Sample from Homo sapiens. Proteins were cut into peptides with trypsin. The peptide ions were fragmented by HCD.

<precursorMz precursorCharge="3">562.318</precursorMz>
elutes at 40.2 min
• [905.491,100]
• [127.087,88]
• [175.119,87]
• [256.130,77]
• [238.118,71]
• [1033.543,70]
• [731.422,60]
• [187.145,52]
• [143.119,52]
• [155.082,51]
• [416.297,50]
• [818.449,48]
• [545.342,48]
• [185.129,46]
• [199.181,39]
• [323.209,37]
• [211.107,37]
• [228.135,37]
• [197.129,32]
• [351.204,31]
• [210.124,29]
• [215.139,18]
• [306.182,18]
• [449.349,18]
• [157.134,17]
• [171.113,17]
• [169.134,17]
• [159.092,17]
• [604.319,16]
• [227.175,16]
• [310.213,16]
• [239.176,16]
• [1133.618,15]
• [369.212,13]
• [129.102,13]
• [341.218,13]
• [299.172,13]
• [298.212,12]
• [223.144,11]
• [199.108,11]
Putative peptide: GPTLIAVQSSWELKR (confident, 99%)
Share of listed intensity explained: 83%
Bond coverage: 10 of 14
From protein: DNA polymerase epsilon catalytic subunit A (POLE, Q07864)
Residues: 1581-1595
Organism: Homo sapiens
Fragment matches: 175.119 [y1 +R] | 416.297 [y3 +LK] | 545.342 [y4 +E] | 731.422 [y5 +W] | 818.449 [y6 +S] | 905.491 [y7 +S] | 1033.543 [y8 +Q] | 155.082 [b2 +GP] | 256.130 [b3 +T] | 369.212 [b4 +L] | 238.118 [b3-18] | 351.204 [b4-18] | 127.087 [a2] | 228.135 [a3] | 341.218 [a4] | 143.119 [internal-AV-28] | 157.134 [internal-IA-28] | 171.113 [internal-AV] | 185.129 [internal-IA] | 187.145 [internal-TL-28] | 197.129 [internal-TL-18] | 199.108 [internal-PT] | 199.181 [internal-LI-28] | 215.139 [internal-TL] | 227.175 [internal-LI] | 298.212 [internal-LIA] | 299.172 [internal-AVQ] | 159.092 [immonium W]